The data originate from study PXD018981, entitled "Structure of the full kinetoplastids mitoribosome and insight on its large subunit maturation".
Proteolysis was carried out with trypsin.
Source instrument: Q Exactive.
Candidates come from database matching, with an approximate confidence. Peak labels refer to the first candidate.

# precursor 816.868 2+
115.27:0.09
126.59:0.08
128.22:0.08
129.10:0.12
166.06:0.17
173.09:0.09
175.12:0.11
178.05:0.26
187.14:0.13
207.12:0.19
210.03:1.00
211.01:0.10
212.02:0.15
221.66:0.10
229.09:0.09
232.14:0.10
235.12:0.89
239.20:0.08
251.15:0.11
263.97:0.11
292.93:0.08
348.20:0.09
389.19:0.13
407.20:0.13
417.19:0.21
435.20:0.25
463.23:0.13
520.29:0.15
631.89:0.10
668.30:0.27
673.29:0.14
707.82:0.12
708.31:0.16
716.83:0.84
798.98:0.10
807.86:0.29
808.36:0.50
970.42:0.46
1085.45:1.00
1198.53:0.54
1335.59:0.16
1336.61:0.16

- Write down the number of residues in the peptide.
  The peptide has 14 residues.

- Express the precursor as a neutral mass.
  Computed: 1631.721 Da. Method: (m/z − 1.00728) × 2.

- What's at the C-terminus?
  R, arginine.

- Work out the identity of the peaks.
  175.12,y(1) +R
232.14,y(2) +G
970.42,y(8)
1085.45,y(9) +N(+0.98)
1198.53,y(10) +L
1335.59,y(11) +H
668.30,y(11)++
716.83,y(12)++ +P
435.20,b(4)
707.82,y(12)-H2O++
708.31,y(12)-NH3++
417.19,b(4)-H2O
173.09,a(2)
407.20,a(4)
807.86,precursor-H2O++
808.36,precursor-NH3++
207.12,int. PH-CO
235.12,int. PH
251.15,int. HL
348.20,int. PHL
463.23,int. PHLN(+0.98)

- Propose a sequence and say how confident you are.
  EAPHLN(+0.98)GTC(+57.02)IC(+57.02)FGR
Conf.: confident

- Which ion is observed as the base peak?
  Identity of m/z 1085.45: y(9) - the last 9 residues (NGTCICFGR), charge 1+.

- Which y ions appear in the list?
  y1, y2, y8, y9, y10, y11 and y12.

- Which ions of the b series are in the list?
  b4.